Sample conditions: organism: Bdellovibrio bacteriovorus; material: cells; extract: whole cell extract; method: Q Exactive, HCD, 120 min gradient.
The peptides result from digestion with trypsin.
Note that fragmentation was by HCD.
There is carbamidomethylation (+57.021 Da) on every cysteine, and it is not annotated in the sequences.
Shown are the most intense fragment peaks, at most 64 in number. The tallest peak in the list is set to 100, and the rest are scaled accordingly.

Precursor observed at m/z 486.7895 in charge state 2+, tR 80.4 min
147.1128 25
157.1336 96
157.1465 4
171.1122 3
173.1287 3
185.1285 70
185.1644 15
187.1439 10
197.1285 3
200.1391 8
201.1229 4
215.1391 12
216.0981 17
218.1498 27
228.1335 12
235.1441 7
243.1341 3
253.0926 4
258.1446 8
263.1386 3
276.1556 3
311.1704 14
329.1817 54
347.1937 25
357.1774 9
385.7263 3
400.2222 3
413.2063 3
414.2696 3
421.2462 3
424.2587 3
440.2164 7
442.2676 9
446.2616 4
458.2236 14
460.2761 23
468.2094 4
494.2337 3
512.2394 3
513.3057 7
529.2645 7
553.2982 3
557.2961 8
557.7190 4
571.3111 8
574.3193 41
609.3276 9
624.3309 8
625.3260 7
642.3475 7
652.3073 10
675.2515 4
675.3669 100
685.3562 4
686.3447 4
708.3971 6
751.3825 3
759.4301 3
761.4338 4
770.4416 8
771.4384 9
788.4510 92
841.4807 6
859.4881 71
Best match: LALTNLEAK
Conf.: 0.99
Modifications: none; Chemical formula: C43H77N11O14; Precursor mass error: -0.7 ppm; Intensity explained: 80%; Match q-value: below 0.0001; Measured neutral mass: 971.564 Da
Ions assigned: {"y1 +K": 147.11, "y2 +A": 218.15, "y3 +E": 347.19, "y4 +L": 460.28, "y5 +N": 574.32, "y6 +T": 675.37, "y7 +L": 788.45, "y8 +A": 859.49, "b2 +LA": 185.13, "b5 +LTN": 513.31, "y2-H2O": 200.14, "y2-NH3": 201.12, "y3-H2O": 329.18, "y4-H2O": 442.27, "y5-NH3": 557.30, "y7-H2O": 770.44, "y7-H2O++": 385.73, "y8-H2O": 841.48, "y8-H2O++": 421.25, "a2": 157.13, "int LT-CO": 187.14, "int LT-H2O": 197.13, "int LT": 215.14, "int TN": 216.10, "int NL": 228.13, "int LE": 243.13, "int NLE": 357.18, "int ALTN": 400.22, "int TNLE": 458.22}